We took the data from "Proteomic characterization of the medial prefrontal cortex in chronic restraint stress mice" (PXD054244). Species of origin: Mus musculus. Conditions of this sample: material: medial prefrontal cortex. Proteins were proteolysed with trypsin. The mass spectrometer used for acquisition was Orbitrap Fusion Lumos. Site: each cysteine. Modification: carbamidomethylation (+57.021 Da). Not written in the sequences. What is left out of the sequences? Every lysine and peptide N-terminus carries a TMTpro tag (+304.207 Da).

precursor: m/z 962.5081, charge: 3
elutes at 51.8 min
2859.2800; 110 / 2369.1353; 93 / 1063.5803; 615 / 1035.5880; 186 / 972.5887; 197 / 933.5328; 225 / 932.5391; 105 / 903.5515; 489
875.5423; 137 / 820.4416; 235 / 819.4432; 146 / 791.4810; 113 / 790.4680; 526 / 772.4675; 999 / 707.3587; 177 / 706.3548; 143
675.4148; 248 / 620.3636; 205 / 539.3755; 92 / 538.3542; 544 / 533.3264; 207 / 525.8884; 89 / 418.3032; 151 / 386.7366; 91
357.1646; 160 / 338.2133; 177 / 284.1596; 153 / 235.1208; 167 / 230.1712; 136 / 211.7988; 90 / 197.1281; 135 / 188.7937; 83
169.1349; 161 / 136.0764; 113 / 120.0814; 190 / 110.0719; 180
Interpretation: LDSLGLCPVSCSMEFIPHSK
Conf.: fairly confident
Could also be: none
Formula: C114[13C]14H207N27[15N]4O37S3 | Calculated mass: 2884.4782 Da | Precursor error: +8.4 ppm | Share of listed intensity explained: 69% | Cleavages seen: 9 of 19 | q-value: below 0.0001 | From protein: Translational activator of cytochrome c oxidase 1 (Taco1, Q8K0Z7) | Species: Mus musculus | Precursor neutral mass: 2884.502 Da | Residues the ladder does not order: L4-G5, P8-I16, S19-K20
Interpreted peaks:
y2 +SK	538.3542
y3 +H	675.4148
y3++	338.2133
y4 +P	772.4675
y4++	386.7366
b1 +L	418.3032
b2 +D	533.3264
b3 +S	620.3636
b5 +LG	790.4680
b6 +L	903.5515
b7 +C	1063.5803
a7	1035.5880
int. PV-CO	169.1349
int. PV	197.1281
int. PH	235.1208
int. PVS	284.1596
imm H	110.0719
imm F	120.0814